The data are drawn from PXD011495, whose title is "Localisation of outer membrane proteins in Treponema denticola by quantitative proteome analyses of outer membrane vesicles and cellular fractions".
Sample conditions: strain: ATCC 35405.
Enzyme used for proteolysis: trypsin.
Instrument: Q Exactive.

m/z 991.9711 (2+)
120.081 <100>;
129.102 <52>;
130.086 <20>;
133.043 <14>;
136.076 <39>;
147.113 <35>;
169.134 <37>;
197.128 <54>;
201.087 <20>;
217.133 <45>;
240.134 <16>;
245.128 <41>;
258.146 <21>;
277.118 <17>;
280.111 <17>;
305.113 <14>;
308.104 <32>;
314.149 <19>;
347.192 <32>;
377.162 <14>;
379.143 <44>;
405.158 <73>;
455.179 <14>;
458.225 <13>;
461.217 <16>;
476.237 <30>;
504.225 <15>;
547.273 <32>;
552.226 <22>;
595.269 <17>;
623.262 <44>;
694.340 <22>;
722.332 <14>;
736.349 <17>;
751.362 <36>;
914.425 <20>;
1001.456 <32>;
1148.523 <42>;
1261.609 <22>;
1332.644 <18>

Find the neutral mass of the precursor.
First m/z − 1.00728, then × 2: 1981.928 Da.

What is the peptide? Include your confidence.
VPFC[+57.0215]FAIFSYGFAEAEK
Est. probability: 99%
Other contenders: none in contention

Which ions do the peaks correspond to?
120.081 (Imm-F) | 129.102 (y1-H2O) | 130.086 (y1-NH3) | 133.043 (Imm-C(cam)) | 136.076 (Imm-Y) | 147.113 (y1) | 169.134 (a2) | 197.128 (b2) | 201.087 (int. AE) | 217.133 (int. PF-CO) | 245.128 (int. PF) | 258.146 (y2-H2O) | 280.111 (int. FC[+57.0215]-CO) | 308.104 (int. FC[+57.0215]) | 347.192 (y3) | 379.143 (int. C[+57.0215]FA) | 405.158 (int. PFC[+57.0215]) | 458.225 (y4-H2O) | 476.237 (y4) | 504.225 (b4) | 547.273 (y5) | 552.226 (int. PFC[+57.0215]F) | 623.262 (int. PFC[+57.0215]FA) | 694.340 (y6) | 722.332 (b6) | 736.349 (int. PFC[+57.0215]FAI) | 751.362 (y7) | 914.425 (y8) | 1001.456 (y9) | 1148.523 (y10) | 1261.609 (y11) | 1332.644 (y12)

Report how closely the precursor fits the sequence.
Calculated m/z 991.9715 implies an error of -0.4 ppm.

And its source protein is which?
Orotate phosphoribosyltransferase (pyrE, Q73NZ9), residues 161 to 177.

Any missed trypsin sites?
No.